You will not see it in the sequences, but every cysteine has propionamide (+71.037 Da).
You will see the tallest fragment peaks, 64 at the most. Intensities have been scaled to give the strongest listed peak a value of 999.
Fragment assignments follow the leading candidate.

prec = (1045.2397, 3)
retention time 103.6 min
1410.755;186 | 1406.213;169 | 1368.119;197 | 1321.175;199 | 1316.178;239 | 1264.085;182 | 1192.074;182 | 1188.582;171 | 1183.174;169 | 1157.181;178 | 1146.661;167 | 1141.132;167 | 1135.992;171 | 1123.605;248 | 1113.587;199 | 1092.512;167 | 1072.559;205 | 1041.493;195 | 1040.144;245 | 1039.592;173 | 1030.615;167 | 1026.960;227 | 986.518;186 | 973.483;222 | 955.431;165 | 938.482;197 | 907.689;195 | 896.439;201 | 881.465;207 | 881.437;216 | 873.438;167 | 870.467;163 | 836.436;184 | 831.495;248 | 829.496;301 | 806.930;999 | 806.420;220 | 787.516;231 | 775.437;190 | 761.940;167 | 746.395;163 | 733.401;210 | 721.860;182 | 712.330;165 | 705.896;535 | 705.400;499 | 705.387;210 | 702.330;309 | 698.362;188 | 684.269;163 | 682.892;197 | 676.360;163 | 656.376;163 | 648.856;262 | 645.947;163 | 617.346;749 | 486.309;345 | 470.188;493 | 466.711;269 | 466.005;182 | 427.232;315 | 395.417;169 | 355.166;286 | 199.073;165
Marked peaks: 486.309 is y4; 617.346 is y5; 829.496 is y7; 806.420 is y14^2; 870.467 is b8; 1123.605 is y20-H2O^2
ID: LLAVEACVNIAQLLPQEDLEALVMPTLR
Posterior probability: 0.60
Also possible: something unlisted 0.40

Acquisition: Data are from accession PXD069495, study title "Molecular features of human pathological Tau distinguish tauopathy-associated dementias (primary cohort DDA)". Organism: Homo sapiens. Proteins were cut into peptides with trypsin. The spectra were recorded on timsTOF Pro.